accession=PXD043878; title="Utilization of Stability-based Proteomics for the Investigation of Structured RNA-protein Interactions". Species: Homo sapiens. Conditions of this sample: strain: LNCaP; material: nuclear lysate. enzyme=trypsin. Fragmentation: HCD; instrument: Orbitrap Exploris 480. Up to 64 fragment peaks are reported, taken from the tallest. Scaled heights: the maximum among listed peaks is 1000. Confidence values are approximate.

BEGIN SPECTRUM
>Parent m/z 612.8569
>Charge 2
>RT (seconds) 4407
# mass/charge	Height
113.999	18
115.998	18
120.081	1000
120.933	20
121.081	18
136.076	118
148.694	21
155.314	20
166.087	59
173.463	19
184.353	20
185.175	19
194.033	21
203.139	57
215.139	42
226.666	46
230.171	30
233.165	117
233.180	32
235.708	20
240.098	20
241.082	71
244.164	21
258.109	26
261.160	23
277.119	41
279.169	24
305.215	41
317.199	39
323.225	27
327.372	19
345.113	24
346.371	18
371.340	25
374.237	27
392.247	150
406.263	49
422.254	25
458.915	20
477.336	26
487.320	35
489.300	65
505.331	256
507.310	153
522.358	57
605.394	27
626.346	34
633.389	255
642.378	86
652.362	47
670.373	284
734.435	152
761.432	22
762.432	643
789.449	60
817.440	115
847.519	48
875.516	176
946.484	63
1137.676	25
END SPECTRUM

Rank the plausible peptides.
[TMTpro]-SLQELFLA
ID confidence: 0.98

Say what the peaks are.
120.081 = Imm-F | 203.139 = y2 | 233.165 = int. LF-CO | 240.098 = int. QE-H2O | 258.109 = int. QE | 261.160 = int. LF | 305.215 = whole tag | 392.247 = b1 | 477.336 = a2 | 487.320 = b2-H2O | 505.331 = b2 | 605.394 = a3 | 633.389 = b3 | 734.435 = a4 | 762.432 = b4 | 847.519 = a5 | 875.516 = b5

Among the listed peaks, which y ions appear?
y2.

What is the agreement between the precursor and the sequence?
Calculated m/z: 612.8616; error: -7.7 ppm.